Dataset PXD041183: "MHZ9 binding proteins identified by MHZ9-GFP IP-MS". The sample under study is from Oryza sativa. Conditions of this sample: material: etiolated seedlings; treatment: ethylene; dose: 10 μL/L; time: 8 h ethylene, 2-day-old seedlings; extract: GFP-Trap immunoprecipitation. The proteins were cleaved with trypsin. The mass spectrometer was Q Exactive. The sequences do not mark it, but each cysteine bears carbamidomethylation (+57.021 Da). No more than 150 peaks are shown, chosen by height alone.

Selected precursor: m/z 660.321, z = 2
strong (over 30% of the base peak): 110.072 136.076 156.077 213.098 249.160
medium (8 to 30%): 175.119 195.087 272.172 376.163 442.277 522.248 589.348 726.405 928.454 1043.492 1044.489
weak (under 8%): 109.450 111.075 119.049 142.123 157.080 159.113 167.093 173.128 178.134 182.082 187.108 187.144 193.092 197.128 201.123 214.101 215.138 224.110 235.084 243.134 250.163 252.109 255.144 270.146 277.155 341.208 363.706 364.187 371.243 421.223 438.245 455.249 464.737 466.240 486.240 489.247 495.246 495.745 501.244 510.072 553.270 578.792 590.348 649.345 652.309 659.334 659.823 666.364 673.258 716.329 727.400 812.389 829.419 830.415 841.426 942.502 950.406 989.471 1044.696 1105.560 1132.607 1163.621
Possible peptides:
  YIDSDHFAVPR | 99%
Modifications: none; Elemental formula: C60H86N16O18; Monoisotopic mass: 1318.6306 Da; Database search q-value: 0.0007; Precursor neutral mass: 1318.627 Da; Order not fixed by the main ion series: none
Explained peaks: imm H at 110.072, imm Y at 136.076, a2 at 249.160, y9 at 1043.492, y6 at 726.405, y2 at 272.172, y5 at 589.348, y4 at 442.277, y9++ at 522.248, y9 iso1 at 1044.489, y1 at 175.119, y10++ at 578.792, y2-NH3 at 255.144, b2 at 277.155, y3 at 371.243, y6++ at 363.706, a3 at 364.187, y7 at 841.426, y7++ at 421.223, y8++ at 464.737, a2 iso1 at 250.163, y5 iso1 at 590.348, int(VP) at 197.128, imm H iso1 at 111.075